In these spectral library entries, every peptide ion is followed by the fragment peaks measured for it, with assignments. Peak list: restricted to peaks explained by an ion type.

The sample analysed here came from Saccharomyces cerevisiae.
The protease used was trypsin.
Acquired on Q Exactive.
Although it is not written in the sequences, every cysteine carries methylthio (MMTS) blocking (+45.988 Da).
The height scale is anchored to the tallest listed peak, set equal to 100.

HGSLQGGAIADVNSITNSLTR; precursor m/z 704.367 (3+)
157.133	32	internal-AI-28
175.119	18	y1
185.128	18	internal-AI
202.082	9	internal-NS
242.149	8	internal-LQ
258.144	9	internal-GSL
276.166	10	y2
286.139	16	internal-ADV
300.154	10	internal-IAD
313.186	29	internal-GAIA
319.156	9	b7^2
354.674	15	b8^2
411.216	13	b9^2
476.284	9	y4
523.265	13	b5
590.325	23	y5
637.304	22	b7
674.343	9	y6-17
680.343	8	a8
691.372	100	y6
708.340	99	b8
804.454	36	y7
891.487	42	y8
987.516	8	y20^2
988.503	20	y9-17
1005.529	72	y9
1007.489	68	b11
1104.602	10	y10
1106.559	15	b12
1219.624	18	y11
1289.621	7	b14-18
1290.651	21	y12
Conf.: confident, 99%

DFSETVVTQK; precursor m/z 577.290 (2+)
84.045	5	imm E-18
84.081	11	imm K-17
88.040	2	a1
101.071	4	imm Q
102.055	5	imm E
120.081	39	imm F
129.102	12	y1-18
130.086	9	y1-17
147.112	14	y1
173.128	2	internal-TV-28
189.086	3	internal-SE-28
201.123	6	internal-TV
203.101	4	internal-ET-28
217.080	6	internal-SE
230.112	7	internal-TQ
231.096	2	internal-ET
235.107	100	a2
257.161	2	y2-18
258.144	5	y2-17
263.101	17	b2
275.169	7	y2
300.117	5	internal-SET-18
318.127	2	internal-SET
332.122	6	b3-18
350.133	4	b3
376.218	27	y3
417.195	4	internal-SETV
437.233	4	y8-18^2
475.287	18	y4
562.211	4	b5-18
574.356	8	y5
675.402	18	y6
786.426	4	y7-18
804.440	10	y7
873.455	2	y8-18
891.472	32	y8
Conf.: confident, 99%

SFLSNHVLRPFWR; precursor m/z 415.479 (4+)
120.081	60	imm F
158.092	1	y1-17
159.091	3	imm W
173.128	6	internal-LS-28
175.119	11	y1
201.123	6	internal-LS
207.113	100	a2
235.107	9	b2
252.109	4	internal-NH
321.130	4	internal-SNH-18
339.141	6	internal-SNH
361.198	3	y2
370.882	6	y8^3
381.213	3	y5^2
408.897	1	y9^3
409.229	2	y9^3+i
437.755	12	y6^2
437.907	7	y10^3
475.601	7	y11^3
487.290	23	y7^2
547.305	3	y8-17^2
555.819	18	y8^2
604.329	3	y9-17^2
605.319	15	y4
612.840	17	y9^2
647.350	1	y10-18^2
647.846	11	y10-17^2
656.356	57	y10^2
712.897	5	y11^2
744.390	3	y5-17
857.473	7	y6-17
956.544	5	y7-17
Conf.: confident, 99%